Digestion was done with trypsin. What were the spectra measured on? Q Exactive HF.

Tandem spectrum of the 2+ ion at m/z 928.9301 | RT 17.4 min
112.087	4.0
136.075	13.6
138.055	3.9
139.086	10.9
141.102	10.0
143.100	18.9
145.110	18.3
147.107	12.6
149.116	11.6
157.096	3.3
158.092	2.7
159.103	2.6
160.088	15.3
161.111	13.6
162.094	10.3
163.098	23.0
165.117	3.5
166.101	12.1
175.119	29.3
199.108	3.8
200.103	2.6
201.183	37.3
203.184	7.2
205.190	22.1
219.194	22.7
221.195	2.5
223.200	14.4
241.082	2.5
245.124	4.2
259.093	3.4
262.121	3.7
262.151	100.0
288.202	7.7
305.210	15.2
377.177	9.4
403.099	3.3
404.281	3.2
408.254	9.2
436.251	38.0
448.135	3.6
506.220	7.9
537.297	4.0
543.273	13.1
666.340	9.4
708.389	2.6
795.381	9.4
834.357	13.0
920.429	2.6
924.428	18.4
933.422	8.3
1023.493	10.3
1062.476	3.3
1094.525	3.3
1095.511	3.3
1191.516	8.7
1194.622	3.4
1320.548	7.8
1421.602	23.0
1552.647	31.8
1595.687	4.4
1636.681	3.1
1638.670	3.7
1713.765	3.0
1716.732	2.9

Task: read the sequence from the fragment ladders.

A precursor at m/z 928.9301 with charge 2+ means a neutral mass of 1855.846 Da.

y ions in order from the C-terminus, measured from water plus a proton (19.018):
y1 175.119: +156.101 = R
y2 262.151: +87.032 = S
y3 377.177: +115.026 = D
y4 506.220: +129.043 = E
y? 834.357: +328.137 = a gap, not read here
y? 933.422: +99.065 = V
y? 1062.476: +129.054 = E
y? 1191.516: +129.040 = E
y? 1320.548: +129.032 = E
y? 1421.602: +101.054 = T
Difference between MH+ and the last y ion: 435.25 = M with the terminal +304.21

Here is the b series, read from the N-terminus and starting from a proton (1.007):
b1 436.251: +435.244 = M with the terminal +304.21
b2 537.297: +101.046 = T
b3 666.340: +129.043 = E
b4 795.381: +129.041 = E
b5 924.428: +129.047 = E
b6 1023.493: +99.065 = V
b7 1094.525: +71.032 = A
b? 1595.687: +501.162 = a gap, not read here
Subtracting water and the last b ion from MH+: 243.16 = a gap, not read here

Between the cleavages of b 1094.525 and y 506.220, by the precursor mass: 257.12 = a gap that fits A + W, or E + Q (order open)

Combined: (+304.21)-MTEEEVA<257.12>EDSR. These steps give only the mass of each gap.

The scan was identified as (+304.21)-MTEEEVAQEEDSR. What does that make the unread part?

257.12: QE, 257.101 by calculation
Whole peptide: calculated 1855.841 Da, measured 1855.846.

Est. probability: 99%
Peak annotations: imm. R-NH3 112.09; y1-NH3 158.09; y1 175.12; internal-AQ 200.10; internal-EE-H2O 241.08; y2-NH3 245.12; internal-EE 259.09; y2 262.15; intact tag 305.21; y3 377.18; a1 408.25; b1 436.25; y4 506.22; b2 537.30; b3 666.34; b4 795.38; y7 834.36; b5 924.43; y8 933.42; b6 1023.49; y9 1062.48; b7 1094.53; y10 1191.52; y11 1320.55; y12 1421.60; b11 1595.69